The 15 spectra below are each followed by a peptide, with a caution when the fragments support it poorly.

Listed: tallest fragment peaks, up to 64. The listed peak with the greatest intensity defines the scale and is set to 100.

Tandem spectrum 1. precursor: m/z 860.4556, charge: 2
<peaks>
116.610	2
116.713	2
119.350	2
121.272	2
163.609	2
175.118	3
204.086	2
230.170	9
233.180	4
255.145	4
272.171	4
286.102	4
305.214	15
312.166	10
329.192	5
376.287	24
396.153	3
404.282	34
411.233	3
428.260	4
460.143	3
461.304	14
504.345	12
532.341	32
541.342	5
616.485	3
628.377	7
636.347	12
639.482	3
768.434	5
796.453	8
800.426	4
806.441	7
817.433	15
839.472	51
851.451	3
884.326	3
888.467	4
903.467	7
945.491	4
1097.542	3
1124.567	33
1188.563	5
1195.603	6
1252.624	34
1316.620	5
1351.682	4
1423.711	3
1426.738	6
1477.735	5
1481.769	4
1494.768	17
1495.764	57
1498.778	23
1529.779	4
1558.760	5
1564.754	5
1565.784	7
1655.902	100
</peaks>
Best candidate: (+304.21)-VGAP(+15.99)GDAGM(+15.99)SIVGPR
Match confidence: 0.70
Explained peaks:
| m/z | ion |
|---|---|
| 175.118 | y1 |
| 255.145 | y2-NH3 |
| 272.171 | y2 |
| 286.102 | int. P(+15.99)GD |
| 305.214 | intact tag |
| 312.166 | y3-NH3 |
| 329.192 | y3 |
| 376.287 | a1 |
| 404.282 | b1 |
| 411.233 | y4-NH3 |
| 428.260 | y4 |
| 461.304 | b2 |
| 504.345 | a3 |
| 532.341 | b3 |
| 541.342 | y5 |
| 628.377 | y6 |
| 768.434 | y8-CH4SO |
| 817.433 | b6 |
| 839.472 | y9-CH4SO |
| 851.451 | precursor-H2O^2 |
| 888.467 | b7 |
| 903.467 | y9 |
| 945.491 | b8 |
| 1124.567 | y12-CH4SO |
| 1188.563 | y12 |
| 1195.603 | y13-CH4SO |
| 1252.624 | y14-CH4SO |
| 1316.620 | y14 |

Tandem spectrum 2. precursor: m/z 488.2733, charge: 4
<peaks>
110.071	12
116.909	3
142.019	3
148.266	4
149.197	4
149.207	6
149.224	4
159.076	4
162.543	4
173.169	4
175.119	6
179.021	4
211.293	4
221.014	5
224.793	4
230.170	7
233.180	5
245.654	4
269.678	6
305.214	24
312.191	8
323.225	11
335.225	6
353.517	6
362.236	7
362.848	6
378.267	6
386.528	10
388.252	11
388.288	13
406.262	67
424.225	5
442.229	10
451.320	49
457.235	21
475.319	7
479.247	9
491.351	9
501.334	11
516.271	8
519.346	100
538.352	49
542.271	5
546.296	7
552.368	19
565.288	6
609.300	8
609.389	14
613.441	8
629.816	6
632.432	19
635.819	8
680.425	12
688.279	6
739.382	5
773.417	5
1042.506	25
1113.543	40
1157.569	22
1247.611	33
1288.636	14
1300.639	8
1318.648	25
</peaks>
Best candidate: (+304.21)-TLLASEEAIAASK(+304.21) and a calcium ion in place of two protons (+37.947 Da), position not fixed by the fragments
Match confidence: 0.90
Explained peaks:
| m/z | ion |
|---|---|
| 159.076 | int. AS |
| 269.678 | y2^2 |
| 305.214 | intact tag |
| 378.267 | a1 |
| 388.252 | y5-H2O^2 |
| 406.262 | b1 |
| 451.320 | y1 |
| 491.351 | a2 |
| 501.334 | b2-H2O |
| 516.271 | y7^2 |
| 519.346 | b2 |
| 538.352 | y2 |
| 609.389 | y3 |
| 632.432 | b3 |
| 680.425 | y4 |
| 1157.569 | b8 |
| 1247.611 | y9 |
| 1300.639 | y10-H2O |
| 1318.648 | y10 |

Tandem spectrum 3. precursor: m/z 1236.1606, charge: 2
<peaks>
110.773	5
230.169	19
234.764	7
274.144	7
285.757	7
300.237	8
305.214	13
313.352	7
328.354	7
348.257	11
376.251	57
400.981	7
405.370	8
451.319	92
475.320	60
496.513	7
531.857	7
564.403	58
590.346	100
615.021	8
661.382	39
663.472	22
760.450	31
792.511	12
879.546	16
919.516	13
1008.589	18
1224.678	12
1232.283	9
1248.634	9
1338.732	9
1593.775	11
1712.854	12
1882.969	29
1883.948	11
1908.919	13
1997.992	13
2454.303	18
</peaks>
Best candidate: (+304.21)-AVN(+0.98)AVGTSENSQESEVIK(+304.21)
Match confidence: 0.99
Monoisotopic mass: 2470.3048 Da
Explained peaks:
| m/z | ion |
|---|---|
| 305.214 | intact tag |
| 348.257 | a1 |
| 376.251 | b1 |
| 451.319 | y1 |
| 475.320 | b2 |
| 564.403 | y2 |
| 590.346 | b3 |
| 661.382 | b4 |
| 663.472 | y3 |
| 760.450 | b5 |
| 792.511 | y4 |
| 879.546 | y5 |
| 1008.589 | y6 |
| 1248.634 | b10 |

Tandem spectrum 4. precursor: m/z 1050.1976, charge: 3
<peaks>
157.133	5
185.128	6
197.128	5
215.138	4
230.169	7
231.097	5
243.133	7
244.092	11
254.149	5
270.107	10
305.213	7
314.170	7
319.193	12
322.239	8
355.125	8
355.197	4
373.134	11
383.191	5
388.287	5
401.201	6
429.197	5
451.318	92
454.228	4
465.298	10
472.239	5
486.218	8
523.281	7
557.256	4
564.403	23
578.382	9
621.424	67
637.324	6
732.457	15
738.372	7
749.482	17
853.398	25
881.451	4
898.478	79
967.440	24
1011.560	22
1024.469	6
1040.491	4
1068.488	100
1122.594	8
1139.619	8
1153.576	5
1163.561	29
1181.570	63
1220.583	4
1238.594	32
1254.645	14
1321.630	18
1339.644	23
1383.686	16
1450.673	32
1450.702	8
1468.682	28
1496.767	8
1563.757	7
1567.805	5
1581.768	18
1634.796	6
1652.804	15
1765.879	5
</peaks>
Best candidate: [+304.2071]-W[+31.9898]NTDNTLGTEIAIEDQIC[+45.9877]QGLK[+304.2071]
Match confidence: 0.40
Explained peaks:
| m/z | ion |
|---|---|
| 157.133 | int. IA-CO |
| 185.128 | int. IA |
| 197.128 | int. TL-H2O |
| 215.138 | int. TL |
| 231.097 | int. TE |
| 243.133 | int. EI |
| 244.092 | int. DQ |
| 305.213 | intact tag |
| 314.170 | int. EIA |
| 355.125 | int. EDQ-H2O |
| 373.134 | int. EDQ |
| 401.201 | int. LGTE |
| 429.197 | int. AIED |
| 451.318 | y1 |
| 486.218 | int. IEDQ |
| 523.281 | b1 |
| 564.403 | y2 |
| 621.424 | y3 |
| 637.324 | b2 |
| 732.457 | y4-NH3 |
| 738.372 | b3 |
| 749.482 | y4 |
| 853.398 | b4 |
| 881.451 | y5-NH3 |
| 898.478 | y5 |
| 967.440 | b5 |
| 1011.560 | y6 |
| 1040.491 | a6 |
| 1068.488 | b6 |
| 1122.594 | y7-NH3 |
| 1139.619 | y7 |
| 1153.576 | a7 |
| 1163.561 | b7-H2O |
| 1181.570 | b7 |
| 1220.583 | b8-H2O |
| 1238.594 | b8 |
| 1254.645 | y8 |
| 1321.630 | b9-H2O |
| 1339.644 | b9 |
| 1383.686 | y9 |
| 1450.673 | b10-H2O |
| 1468.682 | b10 |
| 1496.767 | y10 |
| 1563.757 | b11-H2O |
| 1567.805 | y11 |
| 1581.768 | b11 |
| 1634.796 | b12-H2O |
| 1652.804 | b12 |
| 1765.879 | b13 |

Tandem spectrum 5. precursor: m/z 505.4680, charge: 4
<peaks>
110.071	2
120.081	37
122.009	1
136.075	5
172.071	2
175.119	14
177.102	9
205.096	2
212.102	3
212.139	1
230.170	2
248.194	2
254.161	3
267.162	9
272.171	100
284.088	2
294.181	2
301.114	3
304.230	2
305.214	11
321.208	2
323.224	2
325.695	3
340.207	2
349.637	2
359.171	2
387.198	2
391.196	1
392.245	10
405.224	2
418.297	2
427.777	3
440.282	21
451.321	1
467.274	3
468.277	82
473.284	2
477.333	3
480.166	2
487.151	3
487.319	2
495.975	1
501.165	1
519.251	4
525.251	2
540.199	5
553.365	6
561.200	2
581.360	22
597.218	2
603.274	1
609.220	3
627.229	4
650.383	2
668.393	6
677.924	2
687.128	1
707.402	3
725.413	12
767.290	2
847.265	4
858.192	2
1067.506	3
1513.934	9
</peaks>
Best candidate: (+304.21)-YISGFGNEC(+45.99)ASEDPR and an aluminium ion in place of three protons (+23.958 Da), position not fixed by the fragments
Match confidence: 0.40
Explained peaks:
| m/z | ion |
|---|---|
| 120.081 | imm(F) |
| 136.075 | imm(Y) |
| 172.071 | int. GN |
| 175.119 | y1 |
| 177.102 | int. GF-CO |
| 205.096 | int. GF |
| 254.161 | y2-H2O |
| 272.171 | y2 |
| 301.114 | int. GNE |
| 305.214 | intact tag |
| 349.637 | y6^2 |
| 387.198 | y3 |
| 440.282 | a1 |
| 468.277 | b1 |
| 540.199 | y4 |
| 553.365 | a2 |
| 581.360 | b2 |
| 609.220 | y5-H2O |
| 627.229 | y5 |
| 650.383 | b3-H2O |
| 668.393 | b3 |
| 707.402 | b4-H2O |
| 725.413 | b4 |
| 767.290 | y14-H2O^2 |
| 847.265 | y7 |

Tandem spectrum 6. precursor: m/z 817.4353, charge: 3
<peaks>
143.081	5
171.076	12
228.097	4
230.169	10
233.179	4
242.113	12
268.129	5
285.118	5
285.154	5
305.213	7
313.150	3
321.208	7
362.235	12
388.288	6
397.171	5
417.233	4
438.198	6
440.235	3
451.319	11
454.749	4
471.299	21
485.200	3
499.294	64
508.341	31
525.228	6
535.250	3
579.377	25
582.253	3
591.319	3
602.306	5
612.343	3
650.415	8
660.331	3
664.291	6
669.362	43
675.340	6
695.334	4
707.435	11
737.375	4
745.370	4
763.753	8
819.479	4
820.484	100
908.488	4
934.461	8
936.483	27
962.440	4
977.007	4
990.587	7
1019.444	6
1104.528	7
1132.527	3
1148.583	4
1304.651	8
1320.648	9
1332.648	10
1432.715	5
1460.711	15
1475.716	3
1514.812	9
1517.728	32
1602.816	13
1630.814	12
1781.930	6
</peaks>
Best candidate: (+304.21)-GHP(+15.99)GPP(+15.99)GPP(+15.99)GEQGLP(+15.99)GAAGK(+304.21)
Match confidence: 0.65
Explained peaks:
| m/z | ion |
|---|---|
| 143.081 | int. AA |
| 171.076 | int. P(+15.99)G |
| 242.113 | int. P(+15.99)GA |
| 268.129 | int. P(+15.99)GP |
| 305.213 | intact tag |
| 313.150 | int. P(+15.99)GAA |
| 362.235 | b1 |
| 397.171 | int. PP(+15.99)GE |
| 438.198 | int. P(+15.99)GPP(+15.99)G |
| 440.235 | b6^2 |
| 451.319 | y1 |
| 471.299 | a2 |
| 485.200 | int. P(+15.99)GEQG |
| 499.294 | b2 |
| 508.341 | y2 |
| 525.228 | int. PP(+15.99)GEQ |
| 535.250 | int. P(+15.99)GPP(+15.99)GP |
| 579.377 | y3 |
| 582.253 | int. PP(+15.99)GEQG |
| 602.306 | b10^2 |
| 612.343 | b3 |
| 650.415 | y4 |
| 669.362 | b4 |
| 707.435 | y5 |
| 820.484 | y6 |
| 908.488 | a7 |
| 936.483 | b7 |
| 990.587 | y8 |
| 1304.651 | a11 |
| 1332.648 | b11 |
| 1432.715 | a12 |
| 1460.711 | b12 |
| 1514.812 | y13 |
| 1517.728 | b13 |
| 1602.816 | a14 |
| 1630.814 | b14 |
| 1781.930 | y16 |

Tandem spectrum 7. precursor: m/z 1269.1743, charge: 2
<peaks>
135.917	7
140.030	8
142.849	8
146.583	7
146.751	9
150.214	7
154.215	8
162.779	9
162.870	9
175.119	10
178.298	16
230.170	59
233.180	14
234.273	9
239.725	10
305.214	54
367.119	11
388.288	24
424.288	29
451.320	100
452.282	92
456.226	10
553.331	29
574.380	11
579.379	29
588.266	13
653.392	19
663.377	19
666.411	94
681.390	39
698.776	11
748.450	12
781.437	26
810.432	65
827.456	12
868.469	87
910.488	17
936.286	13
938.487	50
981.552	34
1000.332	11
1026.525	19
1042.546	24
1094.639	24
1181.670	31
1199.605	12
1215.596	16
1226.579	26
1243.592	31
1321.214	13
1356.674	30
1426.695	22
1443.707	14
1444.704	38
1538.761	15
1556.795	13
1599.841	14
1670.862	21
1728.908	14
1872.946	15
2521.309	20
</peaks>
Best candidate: (+304.21)-FTQEQSW(+31.99)LSLISDSQK(+304.21)
Match confidence: 0.85
Monoisotopic mass: 2536.3306 Da
Explained peaks:
| m/z | ion |
|---|---|
| 305.214 | intact tag |
| 424.288 | a1 |
| 451.320 | y1 |
| 452.282 | b1 |
| 553.331 | b2 |
| 579.379 | y2 |
| 653.392 | a3 |
| 663.377 | b3-H2O |
| 666.411 | y3 |
| 681.390 | b3 |
| 781.437 | y4 |
| 810.432 | b4 |
| 868.469 | y5 |
| 938.487 | b5 |
| 981.552 | y6 |
| 1094.639 | y7 |
| 1181.670 | y8 |
| 1215.596 | a7 |
| 1243.592 | b7 |
| 1356.674 | b8 |
| 1443.707 | b9 |
| 1556.795 | b10 |
| 1599.841 | y11 |

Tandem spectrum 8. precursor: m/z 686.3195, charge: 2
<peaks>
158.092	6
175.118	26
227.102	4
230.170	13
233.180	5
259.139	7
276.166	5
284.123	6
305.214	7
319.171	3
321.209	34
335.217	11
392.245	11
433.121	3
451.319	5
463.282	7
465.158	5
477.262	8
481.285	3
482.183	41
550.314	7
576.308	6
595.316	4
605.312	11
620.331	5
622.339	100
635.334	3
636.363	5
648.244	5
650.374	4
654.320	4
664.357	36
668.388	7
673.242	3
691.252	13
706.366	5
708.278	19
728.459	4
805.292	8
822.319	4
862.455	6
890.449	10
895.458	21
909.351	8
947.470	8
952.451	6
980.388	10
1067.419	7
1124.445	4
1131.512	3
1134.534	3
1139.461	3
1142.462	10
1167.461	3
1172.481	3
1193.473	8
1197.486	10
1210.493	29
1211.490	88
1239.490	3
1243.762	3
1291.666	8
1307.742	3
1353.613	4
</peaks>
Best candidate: [+304.2071]-SASNPEGC[+45.9877]TR
Match confidence: 0.90
Explained peaks:
| m/z | ion |
|---|---|
| 158.092 | y1-NH3 |
| 175.118 | y1 |
| 259.139 | y2-NH3 |
| 276.166 | y2 |
| 284.123 | int. PEG |
| 305.214 | intact tag |
| 392.245 | b1 |
| 433.121 | int. PEGC[+45.9877] |
| 463.282 | b2 |
| 465.158 | y4-NH3 |
| 482.183 | y4 |
| 550.314 | b3 |
| 636.363 | a4 |
| 664.357 | b4 |
| 691.252 | y6-NH3 |
| 708.278 | y6 |
| 805.292 | y7-NH3 |
| 822.319 | y7 |
| 862.455 | a6 |
| 890.449 | b6 |
| 909.351 | y8 |
| 947.470 | b7 |
| 980.388 | y9 |

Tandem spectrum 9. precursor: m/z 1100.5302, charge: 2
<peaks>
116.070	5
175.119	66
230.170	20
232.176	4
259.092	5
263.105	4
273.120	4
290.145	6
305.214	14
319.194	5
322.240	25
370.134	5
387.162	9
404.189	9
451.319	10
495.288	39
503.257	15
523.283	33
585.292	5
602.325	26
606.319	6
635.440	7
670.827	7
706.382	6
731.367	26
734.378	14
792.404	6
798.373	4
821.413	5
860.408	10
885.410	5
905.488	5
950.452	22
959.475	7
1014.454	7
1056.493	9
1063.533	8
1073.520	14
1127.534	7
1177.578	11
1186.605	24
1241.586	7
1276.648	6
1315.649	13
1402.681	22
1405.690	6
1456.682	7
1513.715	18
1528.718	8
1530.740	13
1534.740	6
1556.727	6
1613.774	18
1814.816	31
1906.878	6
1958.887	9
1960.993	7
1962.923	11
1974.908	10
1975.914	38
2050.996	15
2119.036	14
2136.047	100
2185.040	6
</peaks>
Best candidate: (+304.21)-W(+31.99)M(+15.99)QSELNVEEVVNDR
Match confidence: 0.90
Monoisotopic mass: 2199.0439 Da
Explained peaks:
| m/z | ion |
|---|---|
| 175.119 | y1 |
| 259.092 | int. EE |
| 273.120 | y2-NH3 |
| 290.145 | y2 |
| 305.214 | intact tag |
| 387.162 | y3-NH3 |
| 404.189 | y3 |
| 495.288 | a1 |
| 503.257 | y4 |
| 523.283 | b1 |
| 585.292 | y5-NH3 |
| 602.325 | y5 |
| 606.319 | b2-CH4SO |
| 731.367 | y6 |
| 734.378 | b3-CH4SO |
| 798.373 | b3 |
| 821.413 | b4-CH4SO |
| 860.408 | y7 |
| 885.410 | b4 |
| 950.452 | b5-CH4SO |
| 959.475 | y8 |
| 1014.454 | b5 |
| 1056.493 | y9-NH3 |
| 1063.533 | b6-CH4SO |
| 1073.520 | y9 |
| 1127.534 | b6 |
| 1177.578 | b7-CH4SO |
| 1186.605 | y10 |
| 1241.586 | b7 |
| 1276.648 | b8-CH4SO |
| 1315.649 | y11 |
| 1402.681 | y12 |
| 1405.690 | b9-CH4SO |
| 1513.715 | y13-NH3 |
| 1530.740 | y13 |
| 1534.740 | b10-CH4SO |
| 1613.774 | y14-CH4SO |

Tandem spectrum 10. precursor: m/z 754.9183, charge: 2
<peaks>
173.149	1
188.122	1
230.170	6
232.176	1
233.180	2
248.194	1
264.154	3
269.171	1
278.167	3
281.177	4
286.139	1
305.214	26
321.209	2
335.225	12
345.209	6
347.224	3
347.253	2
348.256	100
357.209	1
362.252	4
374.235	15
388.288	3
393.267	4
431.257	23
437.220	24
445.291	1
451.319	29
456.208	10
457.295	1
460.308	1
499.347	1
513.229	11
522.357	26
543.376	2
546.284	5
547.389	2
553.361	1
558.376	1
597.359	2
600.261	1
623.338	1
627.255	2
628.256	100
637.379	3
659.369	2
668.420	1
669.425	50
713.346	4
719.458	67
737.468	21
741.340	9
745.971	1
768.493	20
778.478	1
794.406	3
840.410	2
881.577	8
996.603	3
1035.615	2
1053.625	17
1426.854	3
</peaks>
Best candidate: [+304.2071]-C[+47.9847]GDLVFAK[+304.2071]
Match confidence: 0.40
Explained peaks:
| m/z | ion |
|---|---|
| 286.139 | int. GDL |
| 305.214 | intact tag |
| 451.319 | y1 |
| 456.208 | b1 |
| 513.229 | b2 |
| 522.357 | y2 |
| 600.261 | a3 |
| 628.256 | b3 |
| 669.425 | y3 |
| 713.346 | a4 |
| 741.340 | b4 |
| 768.493 | y4 |
| 840.410 | b5 |
| 881.577 | y5 |
| 996.603 | y6 |
| 1035.615 | y7-H2O |
| 1053.625 | y7 |

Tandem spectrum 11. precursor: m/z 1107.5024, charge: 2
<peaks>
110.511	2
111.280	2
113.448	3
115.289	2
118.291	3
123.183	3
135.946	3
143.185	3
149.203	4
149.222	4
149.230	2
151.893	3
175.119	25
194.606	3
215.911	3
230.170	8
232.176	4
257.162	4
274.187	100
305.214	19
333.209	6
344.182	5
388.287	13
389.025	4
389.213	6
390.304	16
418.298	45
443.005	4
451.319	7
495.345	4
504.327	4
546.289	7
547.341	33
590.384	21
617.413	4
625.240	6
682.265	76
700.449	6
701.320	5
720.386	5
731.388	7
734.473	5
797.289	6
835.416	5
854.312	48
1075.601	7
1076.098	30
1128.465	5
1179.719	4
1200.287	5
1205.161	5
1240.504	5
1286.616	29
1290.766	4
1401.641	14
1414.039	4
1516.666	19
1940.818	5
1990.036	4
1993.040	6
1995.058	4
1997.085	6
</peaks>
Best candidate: [+304.2071]-IEC[+45.9877]DDK[+304.2071]GDGSC[+45.9877]DVR at M+2
Match confidence: 0.90
Explained peaks:
| m/z | ion |
|---|---|
| 175.119 | y1 |
| 257.162 | y2-NH3 |
| 274.187 | y2 |
| 305.214 | intact tag |
| 389.213 | y3 |
| 390.304 | a1 |
| 418.298 | b1 |
| 547.341 | b2 |
| 625.240 | y5 |
| 682.265 | y6 |
| 701.320 | y10^2 |
| 720.386 | int. DDK[+304.2071]G |
| 797.289 | y7 |
| 854.312 | y8 |
| 1286.616 | y9 |
| 1401.641 | y10 |
| 1516.666 | y11 |

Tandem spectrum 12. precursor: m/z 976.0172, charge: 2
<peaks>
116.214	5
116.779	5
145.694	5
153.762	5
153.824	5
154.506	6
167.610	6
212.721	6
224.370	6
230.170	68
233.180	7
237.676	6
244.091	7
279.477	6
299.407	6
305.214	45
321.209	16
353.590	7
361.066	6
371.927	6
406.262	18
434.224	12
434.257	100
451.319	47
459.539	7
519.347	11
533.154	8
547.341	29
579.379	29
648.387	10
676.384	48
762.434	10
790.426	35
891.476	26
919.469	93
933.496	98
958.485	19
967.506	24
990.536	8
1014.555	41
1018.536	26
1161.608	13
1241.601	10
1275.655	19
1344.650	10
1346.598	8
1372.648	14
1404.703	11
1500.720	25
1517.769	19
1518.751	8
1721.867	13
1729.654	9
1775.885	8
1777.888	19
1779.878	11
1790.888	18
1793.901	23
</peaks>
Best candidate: (+304.21)-ELENEVE(-18.01)NEQK(+304.21)
Match confidence: 0.45
Close rivals: (+304.21)-ELENEVENE(-18.01)QK(+304.21) - 0.45
Positional isomers that this scan does not fully resolve.
Explained peaks, assuming the first:
| m/z | ion |
|---|---|
| 244.091 | int. EN |
| 305.214 | intact tag |
| 406.262 | a1 |
| 434.257 | b1 |
| 451.319 | y1 |
| 519.347 | a2 |
| 547.341 | b2 |
| 579.379 | y2 |
| 648.387 | a3 |
| 676.384 | b3 |
| 762.434 | a4 |
| 790.426 | b4 |
| 891.476 | a5 |
| 919.469 | b5 |
| 933.496 | y5 |
| 967.506 | precursor-NH3^2 |
| 990.536 | a6 |
| 1014.555 | y6-H2O |
| 1018.536 | b6 |
| 1161.608 | y7 |
| 1275.655 | y8 |
| 1372.648 | b9 |
| 1404.703 | y9 |
| 1500.720 | b10 |
| 1517.769 | y10 |

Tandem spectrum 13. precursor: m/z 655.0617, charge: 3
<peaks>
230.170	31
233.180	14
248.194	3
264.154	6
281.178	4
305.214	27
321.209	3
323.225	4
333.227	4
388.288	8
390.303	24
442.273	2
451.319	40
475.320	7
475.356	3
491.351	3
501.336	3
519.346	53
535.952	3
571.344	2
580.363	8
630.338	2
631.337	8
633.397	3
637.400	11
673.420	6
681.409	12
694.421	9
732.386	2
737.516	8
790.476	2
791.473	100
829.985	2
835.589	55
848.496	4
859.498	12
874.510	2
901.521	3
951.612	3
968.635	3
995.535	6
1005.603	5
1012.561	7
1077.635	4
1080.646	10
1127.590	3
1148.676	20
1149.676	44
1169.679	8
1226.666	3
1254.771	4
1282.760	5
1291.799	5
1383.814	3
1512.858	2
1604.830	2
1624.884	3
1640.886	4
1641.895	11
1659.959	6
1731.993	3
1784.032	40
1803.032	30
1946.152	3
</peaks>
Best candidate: (+304.21)-K(+304.21)VDW(+31.99)LTEK(+304.21)
Match confidence: 0.40
Explained peaks:
| m/z | ion |
|---|---|
| 305.214 | intact tag |
| 451.319 | y1 |
| 580.363 | y2 |
| 681.409 | y3 |
| 737.516 | b1 |
| 951.612 | b3 |
| 995.535 | y5-NH3 |
| 1012.561 | y5 |
| 1127.590 | y6 |
| 1169.679 | b4 |
| 1226.666 | y7 |
| 1254.771 | a5 |
| 1282.760 | b5 |
| 1383.814 | b6 |
| 1512.858 | b7 |

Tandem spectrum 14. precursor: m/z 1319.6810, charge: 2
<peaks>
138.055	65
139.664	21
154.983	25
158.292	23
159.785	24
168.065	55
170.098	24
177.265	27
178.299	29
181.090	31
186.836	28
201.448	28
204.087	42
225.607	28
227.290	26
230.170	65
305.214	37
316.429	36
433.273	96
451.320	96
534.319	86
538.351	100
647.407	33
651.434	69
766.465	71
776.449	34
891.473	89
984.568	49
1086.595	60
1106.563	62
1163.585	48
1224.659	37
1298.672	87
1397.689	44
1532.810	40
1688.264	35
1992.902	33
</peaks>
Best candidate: (+304.21)-QTIEN(+0.98)SQGAYQEAFDISK(+304.21)
Match confidence: 0.98
Monoisotopic mass: 2637.3419 Da
Explained peaks:
| m/z | ion |
|---|---|
| 305.214 | intact tag |
| 433.273 | b1 |
| 451.320 | y1 |
| 534.319 | b2 |
| 538.351 | y2 |
| 647.407 | b3 |
| 651.434 | y3 |
| 766.465 | y4 |
| 776.449 | b4 |
| 891.473 | b5 |
| 984.568 | y6 |
| 1106.563 | b7 |
| 1163.585 | b8 |
| 1397.689 | b10 |
| 1532.810 | y11 |

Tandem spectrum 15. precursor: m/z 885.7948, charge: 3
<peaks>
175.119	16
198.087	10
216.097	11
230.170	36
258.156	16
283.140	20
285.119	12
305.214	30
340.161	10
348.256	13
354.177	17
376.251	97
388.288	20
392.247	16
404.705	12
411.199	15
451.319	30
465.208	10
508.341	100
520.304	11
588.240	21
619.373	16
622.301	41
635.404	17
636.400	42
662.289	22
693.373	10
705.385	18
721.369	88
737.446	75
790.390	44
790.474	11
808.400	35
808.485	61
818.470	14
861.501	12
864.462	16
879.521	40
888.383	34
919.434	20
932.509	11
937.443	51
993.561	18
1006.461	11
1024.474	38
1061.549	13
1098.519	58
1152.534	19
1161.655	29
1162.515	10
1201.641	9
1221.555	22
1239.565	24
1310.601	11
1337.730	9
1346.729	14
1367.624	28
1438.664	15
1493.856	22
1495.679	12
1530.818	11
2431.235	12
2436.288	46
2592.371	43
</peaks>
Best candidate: (+304.21)-SQGQLNEK(+304.21)PLPEGW(+31.99)EM(+15.99)R
Match confidence: 0.30
Explained peaks:
| m/z | ion |
|---|---|
| 175.119 | y1 |
| 258.156 | y2-CH4SO |
| 305.214 | intact tag |
| 392.247 | b1 |
| 520.304 | b2 |
| 662.289 | y5-CH4SO |
| 705.385 | b4 |
| 790.474 | a5 |
| 818.470 | b5 |
| 864.462 | precursor-CH4SO^3 |
| 888.383 | y7-CH4SO |
| 932.509 | b6 |
| 1061.549 | b7 |
| 1098.519 | y9-CH4SO |
| 1162.515 | y9 |
| 1493.856 | b8 |
| 1530.818 | y10-CH4SO |

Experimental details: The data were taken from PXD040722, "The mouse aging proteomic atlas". The sample under study is from Mus musculus. Digestion of the proteins employed trypsin. Which instrument? Orbitrap Fusion Lumos.